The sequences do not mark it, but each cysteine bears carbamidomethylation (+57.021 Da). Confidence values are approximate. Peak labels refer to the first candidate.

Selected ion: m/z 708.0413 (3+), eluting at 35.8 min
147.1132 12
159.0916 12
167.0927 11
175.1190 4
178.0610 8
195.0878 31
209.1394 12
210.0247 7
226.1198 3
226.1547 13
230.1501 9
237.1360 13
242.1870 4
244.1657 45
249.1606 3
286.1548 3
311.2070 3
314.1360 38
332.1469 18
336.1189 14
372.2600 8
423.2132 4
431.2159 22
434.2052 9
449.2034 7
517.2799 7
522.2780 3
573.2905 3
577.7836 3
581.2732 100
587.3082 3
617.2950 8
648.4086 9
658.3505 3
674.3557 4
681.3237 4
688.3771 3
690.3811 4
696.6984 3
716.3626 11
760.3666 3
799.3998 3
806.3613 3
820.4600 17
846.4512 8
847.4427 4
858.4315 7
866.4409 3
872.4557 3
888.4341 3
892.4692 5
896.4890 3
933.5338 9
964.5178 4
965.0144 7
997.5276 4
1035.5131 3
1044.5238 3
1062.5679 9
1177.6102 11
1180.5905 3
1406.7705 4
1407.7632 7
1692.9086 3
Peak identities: 147.1132 -> y1 | 244.1657 -> y2 | 372.2600 -> y3 | 648.4086 -> y5 | 820.4600 -> y7 | 933.5338 -> y8 | 1177.6102 -> y10 | 846.4512 -> y14++ | 964.5178 -> y16++ | 195.0878 -> b2 | 332.1469 -> b3 | 431.2159 -> b4 | 617.2950 -> b5 | 716.3626 -> b6 | 226.1547 -> y2-H2O | 314.1360 -> b3-H2O | 799.3998 -> b7-H2O | 167.0927 -> a2 | 209.1394 -> internal HV-CO | 230.1501 -> internal TK | 237.1360 -> internal HV | 242.1870 -> internal LK | 286.1548 -> internal VW | 336.1189 -> internal GDY | 423.2132 -> internal HVW | 449.2034 -> internal LGDY | 159.0916 -> immonium W | 965.0144 -> y16++ M+1
Rank 1: GHHVWVTKDELGDYLKPK - confident
Mods: none
Monoisotopic mass: 2121.1007 Da
Intensity explained: 59%
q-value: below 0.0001
Organism: Homo sapiens

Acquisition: The sample analysed here came from Homo sapiens. For digestion, trypsin was used. The mass spectrometer used was Q Exactive HF, with HCD as the fragmentation method.